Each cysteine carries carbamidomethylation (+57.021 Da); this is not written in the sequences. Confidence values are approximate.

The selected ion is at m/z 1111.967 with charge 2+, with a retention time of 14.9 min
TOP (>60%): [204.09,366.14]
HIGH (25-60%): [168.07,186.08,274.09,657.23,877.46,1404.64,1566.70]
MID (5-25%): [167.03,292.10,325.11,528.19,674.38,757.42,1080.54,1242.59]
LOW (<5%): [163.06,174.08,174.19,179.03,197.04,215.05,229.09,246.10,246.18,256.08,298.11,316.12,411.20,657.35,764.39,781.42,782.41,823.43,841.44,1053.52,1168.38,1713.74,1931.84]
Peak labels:
246.18,y2 +VK
229.09,b3 +GGN
411.20,b5-H2O
168.07,HexNAc-2H2O
186.08,HexNAc-H2O
204.09,HexNAc
274.09,NeuAc-H2O
292.10,NeuAc
366.14,HexHexNAc
528.19,Hex2HexNAc
657.23,HexHexNAcNeuAc
674.38,Y0
877.46,Y1
1080.54,Y2
1242.59,Y3
1404.64,Y4
1566.70,Y5
Rank 1: GGNLSVK, glycosylated (about 1549 Da of glycan, composition uncertain) 90%
Neutral mass: 2221.919 Da

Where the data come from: Peptides were generated by digestion with trypsin. Fragmentation used: HCD.